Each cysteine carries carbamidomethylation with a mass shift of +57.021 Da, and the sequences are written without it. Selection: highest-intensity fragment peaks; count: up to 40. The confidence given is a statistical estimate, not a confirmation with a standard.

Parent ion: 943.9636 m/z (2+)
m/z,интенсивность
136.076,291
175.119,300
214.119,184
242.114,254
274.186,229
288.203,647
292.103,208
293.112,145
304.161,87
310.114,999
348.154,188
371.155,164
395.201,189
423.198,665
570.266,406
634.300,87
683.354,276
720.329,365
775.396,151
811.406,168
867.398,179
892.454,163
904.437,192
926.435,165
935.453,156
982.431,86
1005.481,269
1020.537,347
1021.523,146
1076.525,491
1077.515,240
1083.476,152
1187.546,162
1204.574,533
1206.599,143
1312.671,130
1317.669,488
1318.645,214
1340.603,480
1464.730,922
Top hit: GDHIFLQATEGSVEDIR
Reliability: almost certain
Modified residues: none | Monoisotopic mass: 1885.9170 Da | Share of listed intensity explained: 62% | Backbone bonds with an ion: 10 of 16 | Protein match: Signal-induced proliferation-associated 1-like protein 3 (SIPA1L3, O60292) | Protein positions: 933-949 | Organism: Homo sapiens | Order not shown by the fragments: G1-H3, G11-D15
Fragment ions: y(1) = 175.119 | y(2) = 288.203 | y(7) = 775.396 | y(8) = 904.437 | y(9) = 1005.481 | y(10) = 1076.525 | y(11) = 1204.574 | y(12) = 1317.669 | y(13) = 1464.730 | b(3) = 310.114 | b(4) = 423.198 | b(5) = 570.266 | b(6) = 683.354 | b(7) = 811.406 | y(11)-NH3 = 1187.546 | b(3)-H2O = 292.103 | a(4) = 395.201 | precursor-NH3^2+ = 935.453

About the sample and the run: The sample was prepared from Homo sapiens. Recorded for this sample: run type: fraction series; strain: MHCC97H; material: cells; health: hepatocellular carcinoma; method: Q Exactive, data-dependent LC-MS/MS; fraction: fraction 24. The technique used to fragment the peptides was HCD.